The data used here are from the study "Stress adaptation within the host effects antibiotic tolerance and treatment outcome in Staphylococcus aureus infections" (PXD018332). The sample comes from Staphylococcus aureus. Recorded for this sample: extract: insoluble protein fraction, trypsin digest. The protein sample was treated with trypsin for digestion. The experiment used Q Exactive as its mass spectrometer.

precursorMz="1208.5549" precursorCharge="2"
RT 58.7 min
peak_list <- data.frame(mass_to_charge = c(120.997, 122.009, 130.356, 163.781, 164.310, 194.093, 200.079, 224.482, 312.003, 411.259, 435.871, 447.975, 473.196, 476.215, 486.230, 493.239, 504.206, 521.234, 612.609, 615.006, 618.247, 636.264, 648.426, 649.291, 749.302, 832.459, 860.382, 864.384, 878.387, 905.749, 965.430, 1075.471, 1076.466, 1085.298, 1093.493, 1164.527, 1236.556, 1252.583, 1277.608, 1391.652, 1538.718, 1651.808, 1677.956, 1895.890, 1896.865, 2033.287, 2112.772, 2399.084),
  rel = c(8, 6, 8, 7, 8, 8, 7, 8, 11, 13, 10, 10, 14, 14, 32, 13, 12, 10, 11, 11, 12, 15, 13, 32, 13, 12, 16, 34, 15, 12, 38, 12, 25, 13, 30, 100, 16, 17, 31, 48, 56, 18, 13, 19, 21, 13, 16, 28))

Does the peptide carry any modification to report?
Nope.

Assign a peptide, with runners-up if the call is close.
YGSNVDELFNIAQTSQYHDSK (99%)

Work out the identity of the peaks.
1164.527 → y10+
1538.718 → y13+
1391.652 → y12+
965.430 → y8+
864.384 → y7+
649.291 → y5+
486.230 → y4+
1277.608 → y11+
1093.493 → y9+
1076.466 → y9-NH3+
1895.890 → y16+
1651.808 → y14+
1252.583 → b11+
860.382 → b8-H2O+
636.264 → b6+
878.387 → b8+
493.239 → a5+
504.206 → b5-NH3+
618.247 → b6-H2O+
1075.471 → y9-H2O+
521.234 → b5+

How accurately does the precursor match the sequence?
By calculation the m/z is 1208.5562, which means an error of -1.1 ppm.

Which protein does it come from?
Aerobic glycerol-3-phosphate dehydrogenase (glpD, Q99UH2), residues 451 to 471.